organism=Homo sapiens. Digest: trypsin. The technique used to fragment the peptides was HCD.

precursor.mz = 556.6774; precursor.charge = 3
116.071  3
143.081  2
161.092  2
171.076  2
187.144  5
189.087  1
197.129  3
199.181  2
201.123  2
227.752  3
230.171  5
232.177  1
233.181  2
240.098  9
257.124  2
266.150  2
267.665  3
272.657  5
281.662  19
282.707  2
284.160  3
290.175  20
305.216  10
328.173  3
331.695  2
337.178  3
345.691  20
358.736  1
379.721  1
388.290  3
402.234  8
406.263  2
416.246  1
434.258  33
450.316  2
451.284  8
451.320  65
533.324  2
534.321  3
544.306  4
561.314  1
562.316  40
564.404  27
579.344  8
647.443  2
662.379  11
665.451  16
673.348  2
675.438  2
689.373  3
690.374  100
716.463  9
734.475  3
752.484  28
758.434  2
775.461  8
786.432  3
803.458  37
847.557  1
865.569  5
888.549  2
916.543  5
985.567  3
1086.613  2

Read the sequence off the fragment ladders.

The uncharged mass of the precursor at m/z 556.6774 (3+) is 1667.010 Da.

y series (read from the C-terminus; start 19.018, water plus a proton):
y1 451.320: +432.302 = K(+304.21)
y2 564.404: +113.084 = L/I
y3 665.451: +101.047 = T
y4 752.484: +87.033 = S
y5 865.569: +113.085 = L/I
Gap from the last y ion to MH+: 802.45 = an unresolved gap

Stepping through the b ions from the N-terminus, beginning from a proton (1.007):
b1 434.258: +433.251 = E with the terminal +304.21
b2 562.316: +128.058 = Q
b3 690.374: +128.058 = Q
b4 803.458: +113.084 = L/I
b5 916.543: +113.085 = L/I

It matches [TMTpro]-EQQLLSTLK[TMTpro], which is 1667.011 Da by calculation. These steps cannot tell L from I.

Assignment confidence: 99%
Peak identities: 161.092 internal-ST-CO, 171.076 internal-ST-H2O, 189.087 internal-ST, 201.123 internal-LS, 257.124 internal-QQ, 282.707 y2 2+, 305.216 whole tag, 406.263 a1, 434.258 b1, 451.320 y1, 534.321 a2, 544.306 b2-H2O, 562.316 b2, 564.404 y2, 647.443 y3-H2O, 662.379 a3, 665.451 y3, 673.348 b3-NH3, 690.374 b3, 734.475 y4-H2O, 752.484 y4, 775.461 a4, 786.432 b4-NH3, 803.458 b4, 847.557 y5-H2O, 865.569 y5, 888.549 a5, 916.543 b5, 985.567 b6-H2O, 1086.613 b7-H2O